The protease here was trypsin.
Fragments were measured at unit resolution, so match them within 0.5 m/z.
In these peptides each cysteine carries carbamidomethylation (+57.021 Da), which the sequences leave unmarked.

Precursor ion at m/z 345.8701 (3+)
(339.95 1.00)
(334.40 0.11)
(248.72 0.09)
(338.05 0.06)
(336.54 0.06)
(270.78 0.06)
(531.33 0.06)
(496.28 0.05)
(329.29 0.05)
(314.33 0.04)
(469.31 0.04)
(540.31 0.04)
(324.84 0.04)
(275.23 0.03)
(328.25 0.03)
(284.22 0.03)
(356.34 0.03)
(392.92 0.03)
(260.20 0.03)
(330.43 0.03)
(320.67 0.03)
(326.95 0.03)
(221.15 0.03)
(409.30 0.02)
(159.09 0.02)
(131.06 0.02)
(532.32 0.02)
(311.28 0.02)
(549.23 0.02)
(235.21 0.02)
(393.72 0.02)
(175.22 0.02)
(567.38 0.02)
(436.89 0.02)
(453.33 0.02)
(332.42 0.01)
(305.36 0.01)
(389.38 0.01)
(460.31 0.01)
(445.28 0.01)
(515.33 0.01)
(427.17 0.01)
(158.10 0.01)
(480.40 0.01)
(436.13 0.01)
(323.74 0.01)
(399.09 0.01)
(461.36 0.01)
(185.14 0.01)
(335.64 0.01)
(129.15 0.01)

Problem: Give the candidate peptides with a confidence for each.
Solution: KQVIASAYR [confident]

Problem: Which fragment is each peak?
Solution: prec-18^3 = 339.95 | y4^2 = 248.72 | b5^2 = 270.78 | y4 = 496.28 | b6^2 = 314.33 | b4 = 469.31 | b5 = 540.31 | a3 = 328.25 | y5^2 = 284.22 | b3 = 356.34 | y3 = 409.30 | b4^2 = 235.21